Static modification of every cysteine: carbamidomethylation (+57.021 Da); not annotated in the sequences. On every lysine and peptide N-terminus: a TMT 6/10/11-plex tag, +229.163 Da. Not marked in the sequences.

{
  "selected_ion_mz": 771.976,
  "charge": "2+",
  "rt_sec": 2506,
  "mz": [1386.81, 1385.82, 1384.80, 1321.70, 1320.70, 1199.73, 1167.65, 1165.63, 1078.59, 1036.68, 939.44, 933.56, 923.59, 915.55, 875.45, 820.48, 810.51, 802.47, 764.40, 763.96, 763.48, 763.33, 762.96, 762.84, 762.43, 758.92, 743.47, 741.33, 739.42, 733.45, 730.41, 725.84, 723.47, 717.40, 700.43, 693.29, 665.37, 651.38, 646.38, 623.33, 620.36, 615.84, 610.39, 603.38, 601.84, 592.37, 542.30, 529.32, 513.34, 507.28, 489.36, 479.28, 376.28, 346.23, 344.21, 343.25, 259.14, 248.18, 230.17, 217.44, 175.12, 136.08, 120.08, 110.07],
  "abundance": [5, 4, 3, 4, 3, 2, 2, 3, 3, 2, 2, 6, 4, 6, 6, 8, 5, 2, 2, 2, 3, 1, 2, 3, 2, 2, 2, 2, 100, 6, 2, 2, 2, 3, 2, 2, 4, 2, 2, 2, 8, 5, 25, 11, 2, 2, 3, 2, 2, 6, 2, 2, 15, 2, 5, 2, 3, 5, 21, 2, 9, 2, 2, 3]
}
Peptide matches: {"NYLLSLPHK": "99%"}
Modified residues: only the fixed ones
Theoretical neutral mass: 1541.9335 Da
Backbone bonds with an ion: 8 of 8
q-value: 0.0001
Taxon: Rattus norvegicus
Observed mass: 1541.937 Da
Assigned peaks: 110.07 = imm. H; 136.08 = imm. Y; 230.17 = tag ion; 344.21 = b1; 376.28 = y1; 479.28 = a2; 507.28 = b2; 513.34 = y2; 592.37 = a3; 610.39 = y3; 620.36 = b3; 723.47 = y4; 733.45 = b4; 802.47 = b5-H2O; 810.51 = y5; 820.48 = b5; 915.55 = b6-H2O; 923.59 = y6; 933.56 = b6; 1036.68 = y7
Probable co-eluting peptide: M(+15.99)SFVNDLTITR, 2+, precursor 771.42. Ions: 175.12 = y1; 603.38 = y5; 939.44 = b6; 1078.59 = y9; 1165.63 = y10

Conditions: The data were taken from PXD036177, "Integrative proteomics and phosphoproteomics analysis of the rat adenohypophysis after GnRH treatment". The sample was sourced from Rattus norvegicus. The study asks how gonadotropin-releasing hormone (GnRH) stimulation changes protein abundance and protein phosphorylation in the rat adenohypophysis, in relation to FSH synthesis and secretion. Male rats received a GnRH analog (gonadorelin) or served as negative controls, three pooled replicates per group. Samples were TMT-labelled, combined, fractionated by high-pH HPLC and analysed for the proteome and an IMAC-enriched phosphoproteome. The sample: material: adenohypophysis; multiplexed conditions: negative control and GnRH (gonadorelin) treated. Peptides were generated by digestion with trypsin. For these measurements the instrument was Q Exactive HF and fragmentation was done by HCD.